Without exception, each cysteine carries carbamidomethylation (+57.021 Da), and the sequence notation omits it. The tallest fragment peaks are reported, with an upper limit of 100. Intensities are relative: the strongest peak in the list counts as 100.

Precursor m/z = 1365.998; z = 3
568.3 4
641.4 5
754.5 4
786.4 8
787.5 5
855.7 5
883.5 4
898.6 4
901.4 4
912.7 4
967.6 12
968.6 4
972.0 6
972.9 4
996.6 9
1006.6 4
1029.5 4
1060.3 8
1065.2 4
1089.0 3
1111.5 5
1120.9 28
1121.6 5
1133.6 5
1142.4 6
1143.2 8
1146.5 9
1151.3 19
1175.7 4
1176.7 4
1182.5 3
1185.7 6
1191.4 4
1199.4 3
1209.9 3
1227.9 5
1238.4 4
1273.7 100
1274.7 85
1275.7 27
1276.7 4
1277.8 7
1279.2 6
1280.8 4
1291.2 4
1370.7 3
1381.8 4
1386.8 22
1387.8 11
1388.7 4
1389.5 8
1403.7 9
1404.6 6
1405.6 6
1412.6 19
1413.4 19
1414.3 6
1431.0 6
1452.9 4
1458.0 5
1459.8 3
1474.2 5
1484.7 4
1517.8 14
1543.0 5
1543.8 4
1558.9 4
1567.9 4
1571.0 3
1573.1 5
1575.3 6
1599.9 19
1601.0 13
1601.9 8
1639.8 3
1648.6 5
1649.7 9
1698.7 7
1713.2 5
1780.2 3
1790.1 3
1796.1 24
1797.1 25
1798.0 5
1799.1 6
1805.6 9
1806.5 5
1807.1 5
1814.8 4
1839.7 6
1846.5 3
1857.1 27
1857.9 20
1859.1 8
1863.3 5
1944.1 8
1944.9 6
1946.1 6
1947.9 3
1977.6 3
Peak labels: y11 1273.7, y12 1386.8, y14 1543.0, y15 1599.9, y17 1796.1, y21++ 1120.9, y24++ 1291.2, y33++ 1805.6, b21++ 1151.3, b24++ 1277.8, b27++ 1412.6, y11 13C 1274.7, y12 13C 1387.8, y14 13C 1543.8, y15 13C 1601.0, y17 13C 1797.1
Best match: GTLTNGEQFDSSYDRGQPAEFPVGGVIPGWTEALQLMK
ID confidence: high
Could also be: none close
Modifications: none; Formula: C182H275N47O59S; Intensity explained: 43%; Bonds covered: 8 of 37; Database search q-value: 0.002; Precursor neutral mass: 4094.972 Da

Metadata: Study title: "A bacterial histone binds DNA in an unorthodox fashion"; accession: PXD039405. Conditions of this sample: organism: Bdellovibrio bacteriovorus; material: cells; extract: sucrose gradient top fraction (soluble cytosolic proteins); method: LTQ Orbitrap Velos, CID, 120 min stepped gradient. The protein sample was treated with trypsin for digestion. Method used for fragmentation: CID. Fragment masses are of low resolution, good to about 0.5 m/z.